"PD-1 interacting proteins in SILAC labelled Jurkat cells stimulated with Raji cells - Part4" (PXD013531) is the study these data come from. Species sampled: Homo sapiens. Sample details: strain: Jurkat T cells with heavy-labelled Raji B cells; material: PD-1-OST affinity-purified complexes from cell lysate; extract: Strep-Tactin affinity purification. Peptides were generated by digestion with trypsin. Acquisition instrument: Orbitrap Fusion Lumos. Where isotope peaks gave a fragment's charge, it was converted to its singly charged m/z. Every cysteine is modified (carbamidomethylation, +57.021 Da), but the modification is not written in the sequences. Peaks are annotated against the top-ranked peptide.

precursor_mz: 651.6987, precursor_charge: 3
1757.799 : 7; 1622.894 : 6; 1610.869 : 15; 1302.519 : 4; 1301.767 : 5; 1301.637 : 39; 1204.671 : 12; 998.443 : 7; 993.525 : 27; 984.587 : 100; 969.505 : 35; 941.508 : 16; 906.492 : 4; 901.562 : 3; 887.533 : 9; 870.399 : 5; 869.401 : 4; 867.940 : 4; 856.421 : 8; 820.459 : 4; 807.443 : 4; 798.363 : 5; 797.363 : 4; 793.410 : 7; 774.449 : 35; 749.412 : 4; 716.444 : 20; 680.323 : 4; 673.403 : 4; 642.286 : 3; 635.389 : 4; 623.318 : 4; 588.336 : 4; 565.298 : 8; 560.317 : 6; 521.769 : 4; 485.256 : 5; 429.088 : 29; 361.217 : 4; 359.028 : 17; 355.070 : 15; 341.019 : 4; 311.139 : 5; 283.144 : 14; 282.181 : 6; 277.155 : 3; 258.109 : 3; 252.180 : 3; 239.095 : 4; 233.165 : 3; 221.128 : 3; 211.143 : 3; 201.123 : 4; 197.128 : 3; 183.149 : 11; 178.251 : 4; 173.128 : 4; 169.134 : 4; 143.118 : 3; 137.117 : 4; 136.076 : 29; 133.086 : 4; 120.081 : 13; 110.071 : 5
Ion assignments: 560.317 (y4+) | 673.403 (y5+ +L) | 774.449 (y6+ +T) | 887.533 (y7+ +I) | 984.587 (y8+ +P) | 1204.671 (y10+ +GY) | 969.505 (b8+) | 485.256 (b8++) | 137.117 (y1-H2O+) | 941.508 (a8+) | 588.336 (int(PITLY)) | 110.071 (immonium H) | 120.081 (immonium F) | 136.076 (immonium Y)
Rank 1: K(+8.01)HSQFIGYPITLYLEK(+8.01)
Match probability: 90%
Other contenders: none
Mods: a heavy SILAC label on K1 and a heavy SILAC label on K16 | Chemical formula: C81[13C]12H141N17[15N]4O24 | Precursor error: +0.0 ppm | Intensity explained: 43% | Bonds covered: 6 of 15 | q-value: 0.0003 | Stretches of unproven order: K1-I6, G7-Y8, Y13-K16